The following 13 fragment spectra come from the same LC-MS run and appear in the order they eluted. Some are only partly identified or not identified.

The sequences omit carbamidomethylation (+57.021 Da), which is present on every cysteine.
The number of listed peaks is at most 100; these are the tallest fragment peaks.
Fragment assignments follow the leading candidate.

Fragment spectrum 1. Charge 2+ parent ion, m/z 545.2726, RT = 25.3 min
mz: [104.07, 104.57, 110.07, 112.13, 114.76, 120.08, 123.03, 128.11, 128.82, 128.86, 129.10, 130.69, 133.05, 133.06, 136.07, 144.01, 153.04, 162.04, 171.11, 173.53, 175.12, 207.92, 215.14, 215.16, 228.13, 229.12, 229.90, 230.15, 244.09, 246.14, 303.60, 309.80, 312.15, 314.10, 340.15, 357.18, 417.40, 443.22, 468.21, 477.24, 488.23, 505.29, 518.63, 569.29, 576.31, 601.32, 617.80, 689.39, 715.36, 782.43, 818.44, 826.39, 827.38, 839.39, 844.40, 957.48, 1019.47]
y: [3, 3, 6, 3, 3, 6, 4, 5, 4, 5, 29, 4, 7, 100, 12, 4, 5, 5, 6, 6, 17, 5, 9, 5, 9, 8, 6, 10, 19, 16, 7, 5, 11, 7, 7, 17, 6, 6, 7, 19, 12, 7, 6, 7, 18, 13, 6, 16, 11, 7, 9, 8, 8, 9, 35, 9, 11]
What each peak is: y1 133.06, b7 844.40, internal NE 244.09, y3-H2O 357.18, y2 246.14, b5 601.32, b4 488.23, b6 715.36, b2 230.15, y2-H2O 228.13, b8 957.48, b7-H2O 826.39, b7-NH3 827.38, y2-NH3 229.12
ID: TKEEINELN - 0.99
Modified residues: none; Monoisotopic mass: 1088.5350 Da

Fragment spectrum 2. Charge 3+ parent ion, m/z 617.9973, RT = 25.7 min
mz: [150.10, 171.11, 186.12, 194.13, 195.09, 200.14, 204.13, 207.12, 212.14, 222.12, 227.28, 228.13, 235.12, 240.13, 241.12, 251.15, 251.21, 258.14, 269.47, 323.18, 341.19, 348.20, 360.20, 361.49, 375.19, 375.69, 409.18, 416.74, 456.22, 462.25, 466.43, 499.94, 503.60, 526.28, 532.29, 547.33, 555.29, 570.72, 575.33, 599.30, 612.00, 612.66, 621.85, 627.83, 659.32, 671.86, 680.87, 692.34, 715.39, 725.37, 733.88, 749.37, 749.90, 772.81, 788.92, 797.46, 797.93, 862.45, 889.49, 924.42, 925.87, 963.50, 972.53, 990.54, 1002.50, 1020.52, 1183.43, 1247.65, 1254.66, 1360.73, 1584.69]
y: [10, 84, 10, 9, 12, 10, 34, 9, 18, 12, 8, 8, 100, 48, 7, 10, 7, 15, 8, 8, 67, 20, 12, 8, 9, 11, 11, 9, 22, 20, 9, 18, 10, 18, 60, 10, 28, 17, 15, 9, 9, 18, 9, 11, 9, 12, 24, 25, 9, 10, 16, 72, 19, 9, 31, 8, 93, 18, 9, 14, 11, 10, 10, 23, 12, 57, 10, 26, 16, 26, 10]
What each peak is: internal PH 235.12, y15++ 797.93, internal IG 171.11, y7 749.37, y3 341.19, y15+++ 532.29, y10 1020.52, b2-H2O 240.13, y2 204.13, y15-H2O++ 788.92, y5 555.29, y13 1360.73, y12 1247.65, y6 692.34, y13++ 680.87, b9 990.54, y4 456.22, internal PHL 348.20, internal PHLN 462.25, y8 862.45, y14+++ 499.94, b2 258.14, internal PHLNI 575.33, internal GH 195.09, b6++ 360.20, y13-H2O++ 671.86, internal GHVD 409.18, y9 963.50, y2-H2O 186.12, b9-H2O 972.53, internal HL 251.15, internal LN-CO 200.14, y7++ 375.19, internal PH-CO 207.12, prec-H2O+++ 612.00, b7++ 416.74, b8 889.49, internal LN 228.13, y3-H2O 323.18, b2-NH3 241.12
ID: [+42.0106]-SKPHLNIGTIGHVDHGK - 0.80; else SK[+42.0106]PHLNIGTIGHVDHGK - 0.05
Positional isomers that this scan does not fully resolve.

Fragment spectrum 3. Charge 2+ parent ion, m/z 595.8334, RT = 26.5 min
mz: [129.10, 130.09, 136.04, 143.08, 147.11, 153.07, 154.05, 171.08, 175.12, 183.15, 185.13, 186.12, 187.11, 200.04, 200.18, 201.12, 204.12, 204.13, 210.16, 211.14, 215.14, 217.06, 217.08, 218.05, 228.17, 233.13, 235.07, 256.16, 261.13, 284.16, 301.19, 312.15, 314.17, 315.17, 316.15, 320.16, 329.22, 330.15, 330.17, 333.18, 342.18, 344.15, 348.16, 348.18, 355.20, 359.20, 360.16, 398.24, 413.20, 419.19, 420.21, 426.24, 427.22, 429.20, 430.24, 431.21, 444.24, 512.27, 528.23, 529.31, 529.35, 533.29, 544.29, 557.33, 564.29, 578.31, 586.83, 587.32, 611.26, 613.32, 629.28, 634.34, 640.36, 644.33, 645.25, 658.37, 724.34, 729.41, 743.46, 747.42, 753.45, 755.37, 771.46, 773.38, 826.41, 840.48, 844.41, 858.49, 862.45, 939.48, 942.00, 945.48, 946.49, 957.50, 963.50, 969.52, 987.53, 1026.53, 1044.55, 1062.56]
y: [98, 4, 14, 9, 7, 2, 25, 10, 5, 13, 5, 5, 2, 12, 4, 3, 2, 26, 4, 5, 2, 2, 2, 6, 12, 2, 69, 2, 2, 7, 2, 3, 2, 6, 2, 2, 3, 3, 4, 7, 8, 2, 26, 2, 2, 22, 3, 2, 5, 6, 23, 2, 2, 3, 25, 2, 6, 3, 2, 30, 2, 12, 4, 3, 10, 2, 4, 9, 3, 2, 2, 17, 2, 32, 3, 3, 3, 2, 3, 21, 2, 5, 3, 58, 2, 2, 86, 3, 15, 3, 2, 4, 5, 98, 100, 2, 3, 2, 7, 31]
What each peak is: y9 963.50, y1-H2O 129.10, y10 1062.56, y2 204.13, y4 420.21, y7 747.42, y6 634.34, y8 862.45, y5 533.29, b2 228.17, prec-NH3++ 587.32, y3 333.18, b10 1044.55, y1 147.11, y3-H2O 315.17, b4 444.24, y2-H2O 186.12, y9-H2O isotope 946.49, b2-NH3 211.14, prec-H2O++ 586.83, b2-H2O 210.16, y9-H2O 945.48, a2 200.18, y1-NH3 130.09, internal TDL 330.17, b9 987.53, b3 329.22, b8 858.49, b7 771.46, b5 557.33, a7 743.46, b6 658.37, internal TDL-H2O 312.15, b9-H2O 969.52, b4-NH3 427.22, internal TDLT 431.21, b7-H2O 753.45, b10-H2O 1026.53, b6-H2O 640.36, b4-H2O 426.24, b8-H2O 840.48, y3-NH3 316.15, y7-H2O 729.41, y2-NH3 187.11
ID: KVTDLTLSEGK - 0.99
Modified residues: none; Monoisotopic mass: 1189.6554 Da

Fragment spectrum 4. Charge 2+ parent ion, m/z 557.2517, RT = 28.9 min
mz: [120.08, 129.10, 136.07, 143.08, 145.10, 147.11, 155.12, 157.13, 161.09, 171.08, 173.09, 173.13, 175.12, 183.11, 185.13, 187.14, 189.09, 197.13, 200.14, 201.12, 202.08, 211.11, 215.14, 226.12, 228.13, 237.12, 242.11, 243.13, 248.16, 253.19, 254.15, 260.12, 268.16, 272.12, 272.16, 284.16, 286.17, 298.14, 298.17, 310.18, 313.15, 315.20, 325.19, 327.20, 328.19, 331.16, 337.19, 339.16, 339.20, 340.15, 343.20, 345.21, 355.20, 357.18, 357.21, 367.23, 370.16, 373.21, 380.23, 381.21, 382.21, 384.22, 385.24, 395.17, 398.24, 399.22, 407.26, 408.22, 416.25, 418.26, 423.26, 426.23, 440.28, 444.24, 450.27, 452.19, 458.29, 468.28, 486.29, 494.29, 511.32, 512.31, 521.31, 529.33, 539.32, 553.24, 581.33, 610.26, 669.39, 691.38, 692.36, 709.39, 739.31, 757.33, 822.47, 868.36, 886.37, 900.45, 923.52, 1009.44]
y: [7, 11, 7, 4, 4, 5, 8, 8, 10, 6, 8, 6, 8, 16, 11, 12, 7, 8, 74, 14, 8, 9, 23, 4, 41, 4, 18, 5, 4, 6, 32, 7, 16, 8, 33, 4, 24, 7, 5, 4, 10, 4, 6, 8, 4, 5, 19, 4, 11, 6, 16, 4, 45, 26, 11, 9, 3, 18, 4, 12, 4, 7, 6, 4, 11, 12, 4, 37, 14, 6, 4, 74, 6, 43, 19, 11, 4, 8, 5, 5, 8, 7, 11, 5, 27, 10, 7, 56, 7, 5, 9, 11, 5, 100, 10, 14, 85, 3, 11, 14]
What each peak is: y7 757.33, y8 886.37, a2 200.14, y6 610.26, b2 228.13, b3 357.18, y8-H2O 868.36, y4 452.19, y5 553.24, b2-NH3 211.11, y1 175.12, immonium F 120.08, b3-NH3 340.15, y7-H2O 739.31, y3 395.17, b3-H2O 339.16, y7-H2O++ 370.16
ID: NLEFGTGGM[+31.9898]R - 0.90
Modified residues: dioxidation on M9; Monoisotopic mass: 1112.4921 Da

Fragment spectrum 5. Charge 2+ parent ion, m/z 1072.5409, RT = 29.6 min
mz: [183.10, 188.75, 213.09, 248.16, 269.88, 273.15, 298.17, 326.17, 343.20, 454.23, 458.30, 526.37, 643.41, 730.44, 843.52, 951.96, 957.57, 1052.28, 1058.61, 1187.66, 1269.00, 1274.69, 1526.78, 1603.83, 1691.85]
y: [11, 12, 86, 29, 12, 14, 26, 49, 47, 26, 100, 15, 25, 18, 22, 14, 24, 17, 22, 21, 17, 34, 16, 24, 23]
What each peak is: y4 458.30, b2 213.09, b3 326.17, y13 1274.69, y2 248.16, a3 298.17, b4 454.23, y6 643.41, y16 1603.83, y10 957.57, y11 1058.61, y8 843.52, y12 1187.66, y7 730.44, internal SGK 273.15
ID: [+26.0157]-EGLQSSNQSETGGLSGKPLTK - 0.90
Modified residues: an acetaldehyde adduct on the N-terminus; Monoisotopic mass: 2143.0757 Da

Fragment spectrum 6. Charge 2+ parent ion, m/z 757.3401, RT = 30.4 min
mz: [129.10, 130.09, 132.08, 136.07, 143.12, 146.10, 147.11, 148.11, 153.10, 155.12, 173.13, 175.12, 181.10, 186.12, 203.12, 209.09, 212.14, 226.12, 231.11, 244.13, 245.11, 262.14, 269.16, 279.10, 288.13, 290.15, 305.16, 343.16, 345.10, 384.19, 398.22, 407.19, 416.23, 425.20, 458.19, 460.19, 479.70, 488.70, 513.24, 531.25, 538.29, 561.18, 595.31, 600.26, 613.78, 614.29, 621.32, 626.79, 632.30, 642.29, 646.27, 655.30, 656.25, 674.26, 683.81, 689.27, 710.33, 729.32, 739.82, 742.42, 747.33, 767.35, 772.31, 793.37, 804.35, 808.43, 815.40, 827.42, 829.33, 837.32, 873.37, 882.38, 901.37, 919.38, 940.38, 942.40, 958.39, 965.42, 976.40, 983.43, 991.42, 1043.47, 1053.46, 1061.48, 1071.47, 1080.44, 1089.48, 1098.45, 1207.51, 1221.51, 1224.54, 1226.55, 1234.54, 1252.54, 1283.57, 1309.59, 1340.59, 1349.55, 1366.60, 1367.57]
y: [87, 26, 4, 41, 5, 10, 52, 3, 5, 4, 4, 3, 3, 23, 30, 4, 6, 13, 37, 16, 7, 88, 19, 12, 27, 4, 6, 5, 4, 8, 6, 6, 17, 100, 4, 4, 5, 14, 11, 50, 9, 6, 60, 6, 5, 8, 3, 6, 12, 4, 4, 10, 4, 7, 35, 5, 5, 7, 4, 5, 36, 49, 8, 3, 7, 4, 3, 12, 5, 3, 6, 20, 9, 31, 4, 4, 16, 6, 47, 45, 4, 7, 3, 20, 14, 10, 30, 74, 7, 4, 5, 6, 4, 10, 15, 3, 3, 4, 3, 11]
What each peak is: y3 425.20, y2 262.14, y1-H2O 129.10, y10 1098.45, y5 595.31, y1 147.11, b5 531.25, y7 767.35, b10 976.40, y9 983.43, immonium Y 136.07, b2 231.11, b7 747.33, b9 919.38, a2 203.12, b11 1089.48, b3 288.13, y1-NH3 130.09, internal GK 186.12, y8 882.38, a11 1061.48, b4 416.23, y2-H2O 244.13, b10-H2O 958.39, y12 1283.57, b11-H2O 1071.47, b10++ 488.70, b6 632.30, internal YD 279.10, b13 1367.57, b5-H2O 513.24, a1 146.10, y10-H2O 1080.44, b12 1252.54, y4 538.29, b9-H2O 901.37, b6-H2O 614.29, b8 804.35, y2-NH3 245.11, b7-H2O 729.32, b4-H2O 398.22, y11 1226.55, y3-H2O 407.19, y9-H2O 965.42, b10-H2O++ 479.70, internal GDGI 343.16, y11++ 613.78, a12 1224.54, y6 710.33, y12++ 642.29, b13-H2O 1349.55, b9++ 460.19, internal DGDG 345.10, b12-H2O 1234.54, y13 1340.59
ID: [+26.0157]-FGGKDTDGDGIYDK - 0.25

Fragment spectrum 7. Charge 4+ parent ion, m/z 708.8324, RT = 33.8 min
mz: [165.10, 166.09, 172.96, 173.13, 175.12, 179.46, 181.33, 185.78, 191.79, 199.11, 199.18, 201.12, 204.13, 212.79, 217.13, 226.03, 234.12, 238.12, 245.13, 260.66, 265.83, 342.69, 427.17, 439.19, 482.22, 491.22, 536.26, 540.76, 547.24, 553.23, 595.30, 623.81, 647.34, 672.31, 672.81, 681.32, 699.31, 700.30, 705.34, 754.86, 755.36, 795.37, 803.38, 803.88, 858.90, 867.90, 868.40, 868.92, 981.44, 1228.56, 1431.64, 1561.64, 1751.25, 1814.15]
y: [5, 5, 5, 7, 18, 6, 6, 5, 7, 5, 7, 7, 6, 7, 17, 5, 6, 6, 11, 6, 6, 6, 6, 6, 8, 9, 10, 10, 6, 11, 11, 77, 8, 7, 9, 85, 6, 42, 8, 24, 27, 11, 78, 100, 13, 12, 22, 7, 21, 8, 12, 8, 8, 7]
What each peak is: y16++ isotope 803.88, y14++ 681.32, y16++ 803.38, y13++ 623.81, b6 700.30, y15++ isotope 755.36, y15++ 754.86, y17++ isotope 868.40, b9-H2O 981.44, y1 175.12, internal FP-CO 217.13, y17-H2O++ 858.90, y17++ 867.90, b5 553.23, internal FP 245.13, y12++ 595.30, b10-H2O++ 540.76, y14-NH3++ 672.81, b9-H2O++ 491.22, internal TV-CO 173.13, a6 672.31, internal TV 201.12, b4 439.19, internal PT 199.11
ID: AETHNFPTTVEPFN[+0.9840]GAATGSGGEIRDR - 0.90
Modified residues: deamidation on N14; Monoisotopic mass: 2831.3111 Da

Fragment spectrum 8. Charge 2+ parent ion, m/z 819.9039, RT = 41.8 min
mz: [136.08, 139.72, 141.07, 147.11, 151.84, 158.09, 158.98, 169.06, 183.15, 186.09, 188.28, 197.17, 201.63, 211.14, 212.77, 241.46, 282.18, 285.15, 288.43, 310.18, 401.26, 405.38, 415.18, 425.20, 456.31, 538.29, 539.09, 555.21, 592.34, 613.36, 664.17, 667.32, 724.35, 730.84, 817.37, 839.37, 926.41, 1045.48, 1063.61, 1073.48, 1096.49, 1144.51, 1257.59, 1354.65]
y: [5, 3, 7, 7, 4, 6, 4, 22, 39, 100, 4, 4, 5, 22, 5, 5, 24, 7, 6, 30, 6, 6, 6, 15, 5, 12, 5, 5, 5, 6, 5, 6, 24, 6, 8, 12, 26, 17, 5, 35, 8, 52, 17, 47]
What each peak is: b2 186.09, y10 1144.51, y12 1354.65, internal PL-CO 183.15, y9 1073.48, y2 310.18, y8 926.41, y6 724.35, internal PLA 282.18, internal PL 211.14, b2-NH3 169.06, y11 1257.59, y3 425.20, y7 839.37, y4 538.29, b3 285.15, y1 147.11, y5 667.32, a2 158.09, internal N[+0.9840]GEI 415.18, immonium Y 136.08
ID: ANVPLAFSN[+0.9840]GEIDYK - 0.99
Modified residues: deamidation on N9; Monoisotopic mass: 1637.7937 Da

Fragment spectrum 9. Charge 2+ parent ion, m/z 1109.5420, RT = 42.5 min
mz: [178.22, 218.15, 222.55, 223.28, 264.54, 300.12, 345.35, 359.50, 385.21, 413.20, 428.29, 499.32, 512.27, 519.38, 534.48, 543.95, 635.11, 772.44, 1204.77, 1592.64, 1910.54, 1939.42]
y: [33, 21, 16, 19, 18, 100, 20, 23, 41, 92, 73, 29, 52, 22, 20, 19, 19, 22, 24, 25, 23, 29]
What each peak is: b3 300.12, b4 413.20, y4 428.29, b5 512.27, a4 385.21, y5 499.32, y7 772.44, y2 218.15
ID: [+26.0157]-ASDLVVSNASCTTNCLAPLAK - 0.40

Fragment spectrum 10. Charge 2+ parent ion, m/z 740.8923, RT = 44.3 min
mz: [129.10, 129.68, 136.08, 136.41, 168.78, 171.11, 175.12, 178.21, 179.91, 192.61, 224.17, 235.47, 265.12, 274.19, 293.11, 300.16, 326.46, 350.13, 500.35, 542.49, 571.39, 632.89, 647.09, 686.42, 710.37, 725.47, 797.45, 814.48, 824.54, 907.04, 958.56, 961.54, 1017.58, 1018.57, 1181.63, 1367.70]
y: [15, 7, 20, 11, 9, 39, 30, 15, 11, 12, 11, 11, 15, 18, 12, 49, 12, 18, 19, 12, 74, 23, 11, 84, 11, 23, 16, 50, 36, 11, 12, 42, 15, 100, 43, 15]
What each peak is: y9 1018.57, y6 686.42, y5 571.39, y7 814.48, b3 300.16, y10 1181.63, y8 961.54, b2 171.11, y1 175.12, immonium Y 136.08, y4 500.35, internal GEY 350.13, y2 274.19, y7-NH3 797.45, y12 1367.70, internal EY-CO 265.12, internal EY 293.11
ID: LGEYGFQN[+0.9840]ALIVR - 0.99
Modified residues: deamidation on N8; Monoisotopic mass: 1479.7722 Da

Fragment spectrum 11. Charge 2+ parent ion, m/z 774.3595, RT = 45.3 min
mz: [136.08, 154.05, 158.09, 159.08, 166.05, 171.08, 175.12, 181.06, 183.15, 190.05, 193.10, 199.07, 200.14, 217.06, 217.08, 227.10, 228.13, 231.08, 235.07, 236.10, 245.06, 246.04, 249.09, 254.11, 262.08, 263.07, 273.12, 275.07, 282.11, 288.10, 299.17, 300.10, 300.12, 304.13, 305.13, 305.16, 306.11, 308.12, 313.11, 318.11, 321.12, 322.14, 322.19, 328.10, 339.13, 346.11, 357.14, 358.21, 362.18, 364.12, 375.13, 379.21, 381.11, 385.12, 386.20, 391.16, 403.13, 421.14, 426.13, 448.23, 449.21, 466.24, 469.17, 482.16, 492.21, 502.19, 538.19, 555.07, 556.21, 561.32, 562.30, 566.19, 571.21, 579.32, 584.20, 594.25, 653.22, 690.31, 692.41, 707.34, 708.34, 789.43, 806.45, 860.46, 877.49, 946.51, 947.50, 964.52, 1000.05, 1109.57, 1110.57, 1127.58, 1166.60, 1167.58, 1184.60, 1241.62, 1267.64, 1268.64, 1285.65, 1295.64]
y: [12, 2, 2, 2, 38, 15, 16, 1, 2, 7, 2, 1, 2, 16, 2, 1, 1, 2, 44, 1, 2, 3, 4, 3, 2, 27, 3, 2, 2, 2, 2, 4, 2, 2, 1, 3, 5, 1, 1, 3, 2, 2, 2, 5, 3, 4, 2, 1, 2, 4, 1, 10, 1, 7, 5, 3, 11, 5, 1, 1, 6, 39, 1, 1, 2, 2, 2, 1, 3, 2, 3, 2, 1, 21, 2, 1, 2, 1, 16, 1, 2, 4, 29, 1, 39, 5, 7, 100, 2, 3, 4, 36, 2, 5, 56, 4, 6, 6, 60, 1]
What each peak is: y9 964.52, y12 1285.65, y11 1184.60, a2 235.07, y8 877.49, y4 466.24, y10 1127.58, y7 806.45, b2 263.07, y5 579.32, y6 692.41, y1 175.12, immonium Y 136.08, b4-H2O 403.13, y3 379.21, y9-NH3 947.50, y4-NH3 449.21, y12-H2O isotope 1268.64, y12-H2O 1267.64, internal SANL 386.20, b4 421.14, y9-H2O 946.51, y11-NH3 1167.58, internal M[+15.9949]TG 306.11, b3-H2O 346.11, b3 364.12, internal M[+15.9949]T 249.09, y7-NH3 789.43, y5-NH3 562.30, b2-NH3 246.04, internal SAN 273.12, a5 556.21, y2-NH3 305.16, y10-H2O 1109.57, internal TGY 322.14, y11-H2O 1166.60, y3-NH3 362.18, b5 584.20, b5-H2O 566.19, y1-NH3 158.09, y2 322.19, internal TGY-H2O 304.13, internal TG 159.08, internal ANL 299.17, y5-H2O 561.32, internal NL-CO 200.14, internal M[+15.9949]T-H2O 231.08, b6-H2O 653.22, b2-H2O 245.06, b3-CH4SO 300.12, y13-NH3++ 708.34, b4-CH4SO 357.14, internal M[+15.9949]TG-H2O 288.10, internal NL 228.13, internal M[+15.9949]TGY 469.17, b2-CH4SO 199.07, y8-NH3 860.46, y4-H2O 448.23, internal GYS 308.12
ID: N[+0.9840]M[+15.9949]TGYSANLISGFR - 0.99
Modified residues: deamidation on N1 and oxidation on M2; Monoisotopic mass: 1546.7086 Da

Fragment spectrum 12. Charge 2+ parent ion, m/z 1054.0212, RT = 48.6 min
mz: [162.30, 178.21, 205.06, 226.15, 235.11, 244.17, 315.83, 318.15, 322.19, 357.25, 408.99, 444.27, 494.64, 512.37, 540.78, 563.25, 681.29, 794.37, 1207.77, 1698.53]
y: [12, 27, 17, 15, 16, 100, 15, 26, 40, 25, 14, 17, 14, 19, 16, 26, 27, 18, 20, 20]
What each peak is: y2 244.17, b3 318.15, y3 357.25, b2 205.06, y2-H2O 226.15
ID: M[+15.9949]GLN[+0.9840]GVDNGTISFDNVVIPK - 0.25; else M[+15.9949]GLNGVDN[+0.9840]GTISFDNVVIPK - 0.25; else M[+15.9949]GLNGVDNGTISFDN[+0.9840]VVIPK - 0.05

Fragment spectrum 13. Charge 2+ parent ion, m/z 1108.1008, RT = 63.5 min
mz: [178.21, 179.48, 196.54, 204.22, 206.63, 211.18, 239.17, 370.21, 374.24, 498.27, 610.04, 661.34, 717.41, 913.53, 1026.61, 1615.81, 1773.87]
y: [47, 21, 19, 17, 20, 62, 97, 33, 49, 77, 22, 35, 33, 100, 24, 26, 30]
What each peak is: y9 913.53, b2 239.17, b4 498.27, a2 211.18, y4 374.24, b5 661.34, y7 717.41, b3 370.21, y10 1026.61
ID: [+26.0157]-LVMQYATENIIPVTLELGGK - 0.40

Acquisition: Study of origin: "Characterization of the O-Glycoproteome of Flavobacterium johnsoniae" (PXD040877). Taxon: Flavobacterium johnsoniae UW101. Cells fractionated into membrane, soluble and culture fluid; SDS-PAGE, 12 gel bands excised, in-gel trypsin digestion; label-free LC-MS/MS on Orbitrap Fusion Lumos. Experimental condition: strain: UW101; extract: SDS-PAGE gel bands, trypsin digest. The enzyme used for digestion was trypsin. The measurements were made on Orbitrap Fusion Lumos.